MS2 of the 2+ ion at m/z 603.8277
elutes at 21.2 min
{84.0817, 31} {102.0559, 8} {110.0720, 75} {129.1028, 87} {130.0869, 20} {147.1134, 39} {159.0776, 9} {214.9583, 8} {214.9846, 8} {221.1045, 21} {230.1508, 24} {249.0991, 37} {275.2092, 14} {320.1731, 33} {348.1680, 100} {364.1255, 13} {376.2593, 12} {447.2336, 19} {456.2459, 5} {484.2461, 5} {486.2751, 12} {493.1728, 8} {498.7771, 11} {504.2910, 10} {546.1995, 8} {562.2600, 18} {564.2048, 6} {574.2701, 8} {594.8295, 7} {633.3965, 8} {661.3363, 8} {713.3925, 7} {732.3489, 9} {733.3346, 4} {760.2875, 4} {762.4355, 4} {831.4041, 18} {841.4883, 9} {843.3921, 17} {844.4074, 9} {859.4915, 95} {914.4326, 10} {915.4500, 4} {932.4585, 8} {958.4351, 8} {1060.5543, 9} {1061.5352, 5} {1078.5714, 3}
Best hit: [Gln->pyro-Glu]-QVHPETGVTKK - 0.99
Modifications: cyclisation to pyroglutamate on the N-terminus
Elemental formula: C53H87N15O17
Theoretical neutral mass: 1205.6404 Da
Precursor mass error: +0.3 ppm
Backbone bonds with an ion: 8 of 10
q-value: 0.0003
From protein: Histone H2B (PF3D7_0714000, Q8IBV7)
Position in protein: 44-54
Taxon: Plasmodium falciparum
Observed mass: 1205.641 Da
Order not fixed by the main ion series: Q1-V2, T6-G7
Labelled peaks: b3 at 348.1680, y8 at 859.4915, y1-H2O at 129.1028, H immonium at 110.0720, y1 at 147.1134, a3 at 320.1731, K-NH3 immonium at 84.0817, internal TK at 230.1508, y1-NH3 at 130.0869, b8 at 831.4041, y2 at 275.2092, y3 at 376.2593, y9^2+ at 498.7771, b9-H2O at 914.4326, b10 at 1060.5543, internal TG at 159.0776, b7 at 732.3489, y8-H2O at 841.4883, E immonium at 102.0559, y6 at 633.3965, b9 at 932.4585, b5 at 574.2701, p-H2O^2+ at 594.8295, internal PETGV at 484.2461, y7 at 762.4355

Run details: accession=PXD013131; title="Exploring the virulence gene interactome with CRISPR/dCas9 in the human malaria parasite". This one is from Plasmodium falciparum 3D7. Sample details: strain: 3D7. The proteins had been digested by trypsin. The measurements used Q Exactive HF-X as the mass spectrometer and HCD for fragmentation.